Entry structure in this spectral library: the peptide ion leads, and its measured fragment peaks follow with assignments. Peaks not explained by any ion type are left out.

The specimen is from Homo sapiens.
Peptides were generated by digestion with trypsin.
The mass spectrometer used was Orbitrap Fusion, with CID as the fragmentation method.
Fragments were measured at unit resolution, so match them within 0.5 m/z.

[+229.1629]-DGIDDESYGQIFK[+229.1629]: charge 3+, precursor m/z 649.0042
376.23, 11 y1;
377.20, 2 y1 13C;
523.34, 53 y2;
524.42, 11 y2 13C;
553.83, 12 b8-H2O^2+;
562.84, 4 b8^2+;
591.38, 8 b9^2+;
636.38, 10 y3;
637.53, 4 y3 13C;
655.40, 9 b10^2+;
712.06, 100 b11^2+;
785.58, 14 b12^2+;
821.50, 2 y5;
874.33, 4 b6;
875.39, 2 b6 13C;
943.45, 4 b7-H2O;
961.47, 5 b7;
1124.53, 4 b8;
1309.63, 5 b10;
1310.71, 2 b10 13C
Conf.: 99%